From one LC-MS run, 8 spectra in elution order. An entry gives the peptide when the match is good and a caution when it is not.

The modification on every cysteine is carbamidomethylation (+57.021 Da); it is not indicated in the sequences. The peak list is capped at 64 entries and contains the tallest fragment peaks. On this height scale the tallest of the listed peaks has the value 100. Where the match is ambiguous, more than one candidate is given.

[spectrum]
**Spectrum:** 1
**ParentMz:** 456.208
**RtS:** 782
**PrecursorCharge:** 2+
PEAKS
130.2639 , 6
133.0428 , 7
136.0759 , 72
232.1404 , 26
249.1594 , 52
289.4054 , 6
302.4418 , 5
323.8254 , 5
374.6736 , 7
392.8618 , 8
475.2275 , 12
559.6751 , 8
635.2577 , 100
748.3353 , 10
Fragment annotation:
133.0428: imm. C(cam)
136.0759: imm. Y
232.1404: y2
249.1594: a2
374.6736: y6²⁺
475.2275: y4
635.2577: y5
748.3353: y6
What it could be:
* YLCQN[Deamidated]GR (95%)
Neutral mass: 910.401 Da

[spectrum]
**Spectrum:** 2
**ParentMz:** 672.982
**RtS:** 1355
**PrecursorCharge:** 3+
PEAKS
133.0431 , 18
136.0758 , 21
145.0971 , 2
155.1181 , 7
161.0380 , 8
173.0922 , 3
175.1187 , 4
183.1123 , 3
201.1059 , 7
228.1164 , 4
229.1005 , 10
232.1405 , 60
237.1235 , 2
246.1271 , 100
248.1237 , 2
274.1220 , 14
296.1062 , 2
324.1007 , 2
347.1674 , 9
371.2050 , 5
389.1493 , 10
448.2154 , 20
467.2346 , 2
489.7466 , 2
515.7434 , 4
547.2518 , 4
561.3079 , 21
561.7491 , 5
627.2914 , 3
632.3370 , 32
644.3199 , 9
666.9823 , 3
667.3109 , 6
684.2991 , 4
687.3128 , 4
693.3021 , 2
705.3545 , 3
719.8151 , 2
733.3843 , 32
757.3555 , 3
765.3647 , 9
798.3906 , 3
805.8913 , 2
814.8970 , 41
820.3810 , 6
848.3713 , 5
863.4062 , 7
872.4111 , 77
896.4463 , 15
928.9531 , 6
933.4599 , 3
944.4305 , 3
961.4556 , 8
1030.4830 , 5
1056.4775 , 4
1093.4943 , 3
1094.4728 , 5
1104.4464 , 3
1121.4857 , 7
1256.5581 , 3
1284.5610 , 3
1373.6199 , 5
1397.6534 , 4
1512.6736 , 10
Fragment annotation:
133.0431: a1
136.0758: imm. Y
145.0971: TA-CO internal
173.0922: TA internal
175.1187: y1
232.1405: y2
246.1271: a2
274.1220: b2
296.1062: YC-CO internal
324.1007: YC internal
347.1674: y3
371.2050: DVR internal
389.1493: b3
448.2154: y4
627.2914: b5-NH3
632.3370: y6
644.3199: b5
666.9823: parent-H2O³⁺
667.3109: parent-NH3³⁺
684.2991: b11-H2O²⁺
687.3128: y12²⁺
693.3021: b11²⁺
719.8151: b12-H2O²⁺
733.3843: y7
765.3647: y13²⁺
798.3906: b7
805.8913: y14-H2O²⁺
814.8970: y14²⁺
863.4062: y15-H2O²⁺
872.4111: y15²⁺
896.4463: y8
928.9531: y16²⁺
933.4599: a8
944.4305: b8-NH3
961.4556: b8
1056.4775: y9
1093.4943: a9
1121.4857: b9
1256.5581: a10
1284.5610: b10
1373.6199: y12
What it could be:
* CIDVRPGYCYTALTN[Deamidated]GR (99%)
Neutral mass: 2015.924 Da

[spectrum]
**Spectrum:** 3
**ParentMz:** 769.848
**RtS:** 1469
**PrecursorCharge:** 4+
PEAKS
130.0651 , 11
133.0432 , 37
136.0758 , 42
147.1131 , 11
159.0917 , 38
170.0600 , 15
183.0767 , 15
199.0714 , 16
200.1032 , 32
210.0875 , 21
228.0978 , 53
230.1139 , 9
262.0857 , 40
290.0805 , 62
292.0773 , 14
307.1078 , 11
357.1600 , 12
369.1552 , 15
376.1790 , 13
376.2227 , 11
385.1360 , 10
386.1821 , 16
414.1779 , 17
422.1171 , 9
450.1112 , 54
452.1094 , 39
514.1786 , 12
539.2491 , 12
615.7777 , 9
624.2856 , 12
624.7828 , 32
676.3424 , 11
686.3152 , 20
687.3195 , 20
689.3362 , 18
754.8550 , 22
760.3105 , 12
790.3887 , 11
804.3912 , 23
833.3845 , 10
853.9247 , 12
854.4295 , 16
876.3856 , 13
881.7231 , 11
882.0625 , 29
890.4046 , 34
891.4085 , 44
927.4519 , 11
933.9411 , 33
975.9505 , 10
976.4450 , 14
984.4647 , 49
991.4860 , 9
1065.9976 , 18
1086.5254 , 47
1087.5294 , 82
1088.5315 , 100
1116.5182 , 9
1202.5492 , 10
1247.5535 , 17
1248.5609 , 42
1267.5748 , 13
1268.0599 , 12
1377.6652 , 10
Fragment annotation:
133.0432: imm. C(cam)
136.0758: imm. Y
147.1131: y1
159.0917: imm. W
199.0714: b2-H2O
376.2227: y3
676.3424: y5
689.3362: y11²⁺
754.8550: y12²⁺
790.3887: y6
804.3912: y13²⁺
927.4519: y7
1377.6652: y11
What it could be:
* SEW[Oxidation]QRGDVFTCSVMHEALHNHYTQK (45%)
* SEWQRGDVFTCSVM[Oxidation]HEALHNHYTQK (5%)
The fragments leave the site open.
Neutral mass: 3075.363 Da

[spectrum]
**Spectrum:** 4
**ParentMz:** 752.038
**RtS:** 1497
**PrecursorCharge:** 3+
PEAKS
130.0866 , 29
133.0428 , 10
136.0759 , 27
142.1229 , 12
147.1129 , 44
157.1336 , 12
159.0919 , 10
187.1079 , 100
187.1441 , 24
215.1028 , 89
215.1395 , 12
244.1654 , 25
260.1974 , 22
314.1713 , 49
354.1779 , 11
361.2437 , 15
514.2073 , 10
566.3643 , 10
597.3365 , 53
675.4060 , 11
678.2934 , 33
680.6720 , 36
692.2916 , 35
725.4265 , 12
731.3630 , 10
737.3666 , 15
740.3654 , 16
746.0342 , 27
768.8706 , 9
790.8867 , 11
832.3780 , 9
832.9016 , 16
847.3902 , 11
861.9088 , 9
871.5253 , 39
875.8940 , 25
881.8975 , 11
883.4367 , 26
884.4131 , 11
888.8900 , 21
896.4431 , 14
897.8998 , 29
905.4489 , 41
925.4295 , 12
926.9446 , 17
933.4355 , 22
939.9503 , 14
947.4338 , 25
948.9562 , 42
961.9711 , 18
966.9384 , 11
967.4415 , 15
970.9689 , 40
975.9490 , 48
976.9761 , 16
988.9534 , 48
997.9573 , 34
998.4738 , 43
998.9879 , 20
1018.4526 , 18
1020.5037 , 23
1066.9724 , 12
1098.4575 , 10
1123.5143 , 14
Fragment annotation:
130.0866: y1-NH3
147.1129: y1
187.1079: a2
215.1028: b2
260.1974: y2
314.1713: b3
361.2437: y3
675.4060: y7
680.6720: y20³⁺
731.3630: y15-H2O²⁺
740.3654: y15²⁺
746.0342: parent-H2O³⁺
871.5253: y9
896.4431: y18-H2O²⁺
905.4489: y18²⁺
961.9711: y19-H2O²⁺
970.9689: y19²⁺
1020.5037: y20²⁺
What it could be:
* DVVMTQTPASVSEPVGGTVTIK, carrying a calcium ion in place of two protons (+37.947 Da) at an undetermined site (40%)
Neutral mass: 2253.092 Da

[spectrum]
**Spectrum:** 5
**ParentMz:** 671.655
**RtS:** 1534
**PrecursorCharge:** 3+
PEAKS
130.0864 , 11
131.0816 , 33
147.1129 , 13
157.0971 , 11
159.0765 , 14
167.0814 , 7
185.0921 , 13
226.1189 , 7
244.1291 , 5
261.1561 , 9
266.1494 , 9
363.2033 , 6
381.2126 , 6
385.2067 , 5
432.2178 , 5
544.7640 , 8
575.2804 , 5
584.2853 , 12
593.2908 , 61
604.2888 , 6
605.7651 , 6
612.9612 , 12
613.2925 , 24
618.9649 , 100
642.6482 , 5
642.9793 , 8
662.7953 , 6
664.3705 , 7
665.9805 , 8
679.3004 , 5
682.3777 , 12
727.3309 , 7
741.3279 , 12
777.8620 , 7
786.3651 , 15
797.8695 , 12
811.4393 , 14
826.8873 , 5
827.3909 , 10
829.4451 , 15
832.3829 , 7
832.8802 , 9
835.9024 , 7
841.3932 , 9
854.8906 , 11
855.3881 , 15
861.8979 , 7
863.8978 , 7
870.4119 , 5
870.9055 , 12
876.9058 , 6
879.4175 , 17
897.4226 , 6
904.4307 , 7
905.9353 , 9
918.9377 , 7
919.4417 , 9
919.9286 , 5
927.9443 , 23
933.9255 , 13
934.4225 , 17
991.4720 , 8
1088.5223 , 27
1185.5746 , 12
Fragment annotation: none made
What it could be: unidentified
Neutral mass: 2011.943 Da

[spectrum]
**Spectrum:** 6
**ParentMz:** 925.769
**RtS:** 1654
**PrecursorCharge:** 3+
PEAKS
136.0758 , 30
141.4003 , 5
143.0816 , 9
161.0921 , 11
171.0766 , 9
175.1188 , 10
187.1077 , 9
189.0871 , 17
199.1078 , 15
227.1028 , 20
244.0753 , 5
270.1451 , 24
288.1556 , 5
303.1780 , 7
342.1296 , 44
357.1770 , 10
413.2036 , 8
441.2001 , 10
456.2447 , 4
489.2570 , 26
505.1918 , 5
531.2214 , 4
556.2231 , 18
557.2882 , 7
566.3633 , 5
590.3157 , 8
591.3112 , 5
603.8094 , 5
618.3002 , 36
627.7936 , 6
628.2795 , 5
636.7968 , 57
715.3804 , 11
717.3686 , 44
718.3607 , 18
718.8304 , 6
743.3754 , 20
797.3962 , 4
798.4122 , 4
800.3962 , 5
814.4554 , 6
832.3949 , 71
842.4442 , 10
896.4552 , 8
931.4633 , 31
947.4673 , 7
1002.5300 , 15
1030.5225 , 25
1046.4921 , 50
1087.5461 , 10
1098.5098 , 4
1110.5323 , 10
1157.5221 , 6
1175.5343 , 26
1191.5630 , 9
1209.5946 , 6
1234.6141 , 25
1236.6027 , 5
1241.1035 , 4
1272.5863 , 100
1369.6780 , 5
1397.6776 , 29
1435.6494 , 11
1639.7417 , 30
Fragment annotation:
175.1188: y1
303.1780: y2
1110.5323: y19²⁺
What it could be:
* AGSPDQEGFFNLLSHVQGDRMEGQR (30%)
Neutral mass: 2774.285 Da

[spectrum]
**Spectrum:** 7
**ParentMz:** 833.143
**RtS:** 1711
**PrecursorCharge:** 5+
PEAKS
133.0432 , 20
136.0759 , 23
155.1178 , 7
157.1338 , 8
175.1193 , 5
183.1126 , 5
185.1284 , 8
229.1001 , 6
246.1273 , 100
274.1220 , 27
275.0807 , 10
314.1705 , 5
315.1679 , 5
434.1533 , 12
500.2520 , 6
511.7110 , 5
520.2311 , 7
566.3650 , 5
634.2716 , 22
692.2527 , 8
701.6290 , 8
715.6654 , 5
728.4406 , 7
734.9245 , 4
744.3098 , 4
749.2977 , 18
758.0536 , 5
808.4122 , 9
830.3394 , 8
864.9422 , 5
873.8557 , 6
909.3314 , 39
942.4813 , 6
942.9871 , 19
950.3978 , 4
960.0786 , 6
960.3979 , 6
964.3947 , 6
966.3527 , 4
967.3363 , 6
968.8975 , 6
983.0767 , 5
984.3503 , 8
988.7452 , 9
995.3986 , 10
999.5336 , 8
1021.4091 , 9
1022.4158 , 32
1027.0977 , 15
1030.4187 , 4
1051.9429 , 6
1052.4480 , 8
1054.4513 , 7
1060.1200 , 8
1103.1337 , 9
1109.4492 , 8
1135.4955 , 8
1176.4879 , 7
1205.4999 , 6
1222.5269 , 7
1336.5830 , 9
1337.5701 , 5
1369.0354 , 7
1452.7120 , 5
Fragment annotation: none made
What it could be: no peptide assigned
Neutral mass: 4160.679 Da

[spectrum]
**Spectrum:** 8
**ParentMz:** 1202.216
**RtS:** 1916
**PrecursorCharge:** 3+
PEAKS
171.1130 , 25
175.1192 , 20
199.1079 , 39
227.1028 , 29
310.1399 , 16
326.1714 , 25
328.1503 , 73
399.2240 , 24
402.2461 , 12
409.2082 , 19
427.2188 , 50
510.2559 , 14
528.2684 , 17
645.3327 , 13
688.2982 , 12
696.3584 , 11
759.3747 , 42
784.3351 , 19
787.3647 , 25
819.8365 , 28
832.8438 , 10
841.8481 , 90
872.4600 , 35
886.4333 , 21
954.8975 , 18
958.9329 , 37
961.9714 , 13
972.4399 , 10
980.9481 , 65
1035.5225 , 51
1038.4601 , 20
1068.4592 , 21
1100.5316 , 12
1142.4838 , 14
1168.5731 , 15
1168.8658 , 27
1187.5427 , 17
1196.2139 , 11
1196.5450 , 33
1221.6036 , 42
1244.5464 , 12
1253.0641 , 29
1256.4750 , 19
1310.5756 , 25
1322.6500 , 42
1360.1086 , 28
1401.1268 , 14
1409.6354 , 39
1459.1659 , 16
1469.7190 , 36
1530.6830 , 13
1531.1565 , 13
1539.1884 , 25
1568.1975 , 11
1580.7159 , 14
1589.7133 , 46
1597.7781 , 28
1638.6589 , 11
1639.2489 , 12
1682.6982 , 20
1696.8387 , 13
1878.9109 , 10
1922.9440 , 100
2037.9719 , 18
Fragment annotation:
171.1130: a2
175.1192: y1
199.1079: b2
227.1028: PE internal
310.1399: b3-H2O
326.1714: PEV internal
328.1503: b3
399.2240: a4
402.2461: y3
409.2082: b4-H2O
427.2188: b4
510.2559: b5-H2O
528.2684: b5
645.3327: y5
688.2982: b6
759.3747: y6
787.3647: b7
872.4600: y7
886.4333: b8
961.9714: y15²⁺
1035.5225: y8
1100.5316: b10
1196.2139: parent-H2O³⁺
1196.5450: parent-NH3³⁺
1221.6036: y9
1244.5464: y20-NH3²⁺
1253.0641: y20²⁺
1310.5756: y21²⁺
1322.6500: y10
1360.1086: y22²⁺
1401.1268: y23-NH3²⁺
1409.6354: y23²⁺
1459.1659: y24²⁺
1469.7190: y11
1530.6830: y25-NH3²⁺
1539.1884: y25²⁺
1580.7159: y26-H2O²⁺
1589.7133: y26²⁺
1597.7781: y12
1639.2489: y27²⁺
1682.6982: b15
1696.8387: y13
1922.9440: y15
2037.9719: y16
What it could be:
* TPEVTCVVVDVSQDDPEVQFTWYINNEQVR plus a potassium ion in place of a proton (+37.956 Da), site not determined (90%)
Neutral mass: 3603.626 Da

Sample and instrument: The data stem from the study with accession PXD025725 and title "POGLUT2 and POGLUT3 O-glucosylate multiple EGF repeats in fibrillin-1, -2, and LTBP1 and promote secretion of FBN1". The biological source of the sample is Homo sapiens. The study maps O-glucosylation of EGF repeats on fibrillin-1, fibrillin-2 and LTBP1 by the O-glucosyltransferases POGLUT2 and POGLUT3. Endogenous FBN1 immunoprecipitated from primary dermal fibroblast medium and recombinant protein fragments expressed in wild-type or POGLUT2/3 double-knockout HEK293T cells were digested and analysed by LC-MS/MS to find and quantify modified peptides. Experimental condition: strain: primary dermal fibroblasts; material: FBN1 immunoprecipitated from conditioned medium; protein: endogenous full-length FBN1. Proteolysis: trypsin. How were the spectra acquired? On Q Exactive, using HCD.